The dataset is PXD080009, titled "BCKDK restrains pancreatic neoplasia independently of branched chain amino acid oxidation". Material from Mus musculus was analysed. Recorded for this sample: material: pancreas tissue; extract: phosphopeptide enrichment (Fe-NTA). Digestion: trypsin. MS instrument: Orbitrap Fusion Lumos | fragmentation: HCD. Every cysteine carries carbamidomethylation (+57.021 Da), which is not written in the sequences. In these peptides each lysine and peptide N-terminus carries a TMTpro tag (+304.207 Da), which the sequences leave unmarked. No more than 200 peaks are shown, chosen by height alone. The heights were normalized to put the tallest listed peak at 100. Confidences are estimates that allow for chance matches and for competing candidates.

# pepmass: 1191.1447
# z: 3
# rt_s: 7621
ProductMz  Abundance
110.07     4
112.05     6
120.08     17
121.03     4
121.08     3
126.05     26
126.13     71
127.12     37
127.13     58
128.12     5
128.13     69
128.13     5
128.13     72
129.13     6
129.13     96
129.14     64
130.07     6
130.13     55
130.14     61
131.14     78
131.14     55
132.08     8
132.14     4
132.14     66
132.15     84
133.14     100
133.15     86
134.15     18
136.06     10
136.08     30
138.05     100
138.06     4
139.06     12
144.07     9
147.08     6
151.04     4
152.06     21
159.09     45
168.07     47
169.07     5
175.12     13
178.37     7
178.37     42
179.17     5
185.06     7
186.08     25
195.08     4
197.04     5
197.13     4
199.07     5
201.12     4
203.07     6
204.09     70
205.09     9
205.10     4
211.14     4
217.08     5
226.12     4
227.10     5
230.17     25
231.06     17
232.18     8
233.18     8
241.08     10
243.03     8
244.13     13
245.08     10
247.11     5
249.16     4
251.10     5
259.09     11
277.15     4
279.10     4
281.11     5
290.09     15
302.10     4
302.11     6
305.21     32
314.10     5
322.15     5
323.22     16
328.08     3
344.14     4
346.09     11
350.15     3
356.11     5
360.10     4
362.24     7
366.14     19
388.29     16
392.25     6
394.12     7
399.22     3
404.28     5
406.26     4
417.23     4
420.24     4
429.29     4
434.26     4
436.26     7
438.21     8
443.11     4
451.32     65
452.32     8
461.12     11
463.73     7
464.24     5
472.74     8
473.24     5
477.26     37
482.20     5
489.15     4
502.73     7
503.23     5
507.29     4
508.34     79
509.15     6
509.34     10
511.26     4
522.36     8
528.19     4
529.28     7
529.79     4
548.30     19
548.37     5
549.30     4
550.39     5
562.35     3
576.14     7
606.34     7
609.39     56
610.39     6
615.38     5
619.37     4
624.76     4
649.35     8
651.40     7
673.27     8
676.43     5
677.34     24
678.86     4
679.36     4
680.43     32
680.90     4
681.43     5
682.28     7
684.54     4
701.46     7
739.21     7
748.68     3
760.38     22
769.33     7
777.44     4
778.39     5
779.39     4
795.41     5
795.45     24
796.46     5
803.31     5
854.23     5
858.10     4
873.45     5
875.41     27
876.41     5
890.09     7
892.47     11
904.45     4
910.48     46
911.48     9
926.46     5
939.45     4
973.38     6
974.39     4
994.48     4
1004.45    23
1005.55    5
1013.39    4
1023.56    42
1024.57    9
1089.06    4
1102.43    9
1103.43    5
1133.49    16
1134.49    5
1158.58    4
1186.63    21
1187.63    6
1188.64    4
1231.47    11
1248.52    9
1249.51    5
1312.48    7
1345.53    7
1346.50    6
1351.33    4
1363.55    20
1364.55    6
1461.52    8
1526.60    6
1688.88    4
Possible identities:
- GDAET[Phospho]DEEDDYDDDDDWYLDDATGK	high
Modifications: phosphorylation on T5; Chemical formula: C134[13C]14H210N29[15N]4O67P; Precursor mass error: -0.2 ppm; Share of listed intensity explained: 68%; Bond coverage: 17 of 24; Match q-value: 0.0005; Protein: Serine/threonine-protein kinase RIO1 (Riok1, Q922Q2); Protein's organism: Mus musculus; Measured neutral mass: 3570.412 Da; Order taken from the database: T5-D6, Y11-W17
Interpreted peaks:
y_1 451.32
y_2 508.34
y_3 609.39
y_4 680.43
y_5 795.45
y_6 910.48
y_7 1023.56
y_8 1186.63
b_1 362.24
b_2 477.26
b_3 548.30
b_4 677.34
b_6 973.38
b_7 1102.43
b_8 1231.47
b_9 1346.50
b_10 1461.52
y_5-H2O 777.44
y_6-H2O 892.47
y_7-H2O 1005.55
b_5-H3PO4 760.38
b_6-H3PO4 875.41
b_7-H3PO4 1004.45
b_8-H3PO4 1133.49
b_9-H3PO4 1248.52
b_10-H3PO4 1363.55
b_11-H3PO4 1526.60
a_4 649.35
int(DD-CO) 203.07
int(DE-CO) 217.08
int(DD) 231.06
int(EE-H2O) 241.08
int(DE) 245.08
int(YL-CO) 249.16
int(DY-CO) 251.10
int(EE) 259.09
int(YL) 277.15
int(DY) 279.10
int(DDA) 302.10
int(DW) 302.11
int(WY-CO) 322.15
int(LDD) 344.14
int(DDD) 346.09
int(WY) 350.15
int(EDD) 360.10
int(DDY) 394.12
int(DDDD) 461.12
int(DEED) 489.15
int(DDYD) 509.15
imm Y 136.08
imm W 159.09
intact tag 305.21
reporter 126.13
reporter 127.12
reporter 127.13
reporter 128.12
reporter 128.13
reporter 128.13
reporter 128.13
reporter 129.13
reporter 129.13
reporter 129.14
reporter 130.13
reporter 130.14
reporter 131.14
reporter 131.14
reporter 132.14
reporter 132.14
reporter 132.15
reporter 133.14
reporter 133.15
reporter 134.15
y_1 isotope 452.32
y_2 isotope 509.34
b_3 isotope 549.30
y_3 isotope 610.39
y_4 isotope 681.43
y_5 isotope 796.46
b_6-H3PO4 isotope 876.41
y_6 isotope 911.48
b_6 isotope 974.39
y_7 isotope 1024.57
b_7 isotope 1103.43
b_8-H3PO4 isotope 1134.49
y_8 isotope 1187.63
y_8 2nd isotope 1188.64
b_10-H3PO4 isotope 1364.55